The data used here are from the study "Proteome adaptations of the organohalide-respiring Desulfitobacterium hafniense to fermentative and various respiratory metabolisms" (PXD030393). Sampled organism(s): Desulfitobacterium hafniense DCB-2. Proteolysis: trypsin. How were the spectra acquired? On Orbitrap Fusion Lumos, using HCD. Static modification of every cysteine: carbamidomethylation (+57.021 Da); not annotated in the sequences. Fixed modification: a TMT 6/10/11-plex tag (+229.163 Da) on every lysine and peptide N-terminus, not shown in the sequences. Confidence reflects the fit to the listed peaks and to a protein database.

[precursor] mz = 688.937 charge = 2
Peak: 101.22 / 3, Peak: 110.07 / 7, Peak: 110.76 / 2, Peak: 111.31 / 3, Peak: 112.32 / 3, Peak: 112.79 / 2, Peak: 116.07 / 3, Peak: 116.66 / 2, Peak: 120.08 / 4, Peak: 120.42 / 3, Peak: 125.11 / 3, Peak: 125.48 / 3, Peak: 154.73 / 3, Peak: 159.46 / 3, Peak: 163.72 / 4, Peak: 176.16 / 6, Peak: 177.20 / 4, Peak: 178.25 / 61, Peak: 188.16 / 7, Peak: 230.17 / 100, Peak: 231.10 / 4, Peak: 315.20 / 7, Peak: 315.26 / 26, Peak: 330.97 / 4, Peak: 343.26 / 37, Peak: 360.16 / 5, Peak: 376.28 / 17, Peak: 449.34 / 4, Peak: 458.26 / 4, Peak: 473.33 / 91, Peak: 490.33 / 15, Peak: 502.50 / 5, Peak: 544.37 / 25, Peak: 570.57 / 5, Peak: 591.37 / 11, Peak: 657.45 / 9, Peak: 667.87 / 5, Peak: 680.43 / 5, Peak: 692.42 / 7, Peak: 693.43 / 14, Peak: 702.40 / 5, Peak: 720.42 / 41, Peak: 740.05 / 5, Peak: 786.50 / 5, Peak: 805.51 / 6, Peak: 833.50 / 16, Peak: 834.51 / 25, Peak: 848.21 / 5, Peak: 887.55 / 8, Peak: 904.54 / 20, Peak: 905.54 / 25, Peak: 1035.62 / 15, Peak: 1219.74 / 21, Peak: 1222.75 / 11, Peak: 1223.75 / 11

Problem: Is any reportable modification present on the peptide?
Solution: Nope.

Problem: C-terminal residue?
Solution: K = lysine.

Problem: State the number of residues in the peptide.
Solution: 8 residues long.

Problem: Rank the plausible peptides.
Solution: LFTEIAPK, very high, 99%

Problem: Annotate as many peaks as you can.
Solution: y1 = 376.28, y2 = 473.33, y3 = 544.37, y4 = 657.45, y5 = 786.50, y6 = 887.55, b1 = 343.26, b2 = 490.33, b3 = 591.37, b4 = 720.42, b5 = 833.50, b6 = 904.54, b4-H2O = 702.40, a1 = 315.26, a4 = 692.42, a5 = 805.51, int TE = 231.10, Imm-F = 120.08, intact tag = 230.17

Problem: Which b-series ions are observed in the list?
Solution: b1, b2, b3, b4, b5 and b6.

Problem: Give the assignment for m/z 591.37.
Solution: m/z 591.37 is labelled b3, which refers to the first 3 residues (LFT), charge 1+.

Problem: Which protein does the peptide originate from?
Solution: Large ribosomal subunit protein bL17 (rplQ, B8G1Z5), residues 75 to 82.

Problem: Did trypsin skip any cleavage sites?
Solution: None present.